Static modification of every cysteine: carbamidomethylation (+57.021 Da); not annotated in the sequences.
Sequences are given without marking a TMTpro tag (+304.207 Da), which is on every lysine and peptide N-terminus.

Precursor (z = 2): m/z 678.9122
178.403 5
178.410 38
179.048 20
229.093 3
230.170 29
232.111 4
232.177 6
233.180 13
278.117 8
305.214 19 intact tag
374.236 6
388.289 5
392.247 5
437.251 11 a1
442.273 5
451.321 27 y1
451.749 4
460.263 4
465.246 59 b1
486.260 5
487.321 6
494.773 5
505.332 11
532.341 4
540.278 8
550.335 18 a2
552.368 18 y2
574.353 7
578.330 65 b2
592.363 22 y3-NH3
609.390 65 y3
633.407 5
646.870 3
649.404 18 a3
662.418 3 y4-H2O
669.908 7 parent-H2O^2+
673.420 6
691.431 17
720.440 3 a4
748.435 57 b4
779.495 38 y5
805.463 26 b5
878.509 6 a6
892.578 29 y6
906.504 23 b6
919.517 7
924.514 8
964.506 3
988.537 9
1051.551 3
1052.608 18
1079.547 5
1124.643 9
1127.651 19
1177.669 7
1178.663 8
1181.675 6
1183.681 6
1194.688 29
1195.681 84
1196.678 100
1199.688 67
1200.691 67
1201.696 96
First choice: CLVAGTK 95%
Calculated mass: 1355.8092 Da
Matched intensity: 40%
Cleavages seen: 5 of 6
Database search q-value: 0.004
Organism: Homo sapiens
Precursor neutral mass: 1355.810 Da

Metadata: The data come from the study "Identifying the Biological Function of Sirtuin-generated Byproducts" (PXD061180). The sample was prepared from Homo sapiens. Sample conditions: strain: HCT116; material: cell lysate; extract: soluble fraction after 48-58 °C heat gradient; multiplexed treatments: water control, O-acetyl-ADP-ribose, ADP-ribose, nicotinamide, NAD, AMP (1 mM each). Proteolytic enzyme: trypsin. Instrument: Orbitrap Fusion Lumos; fragmentation: HCD.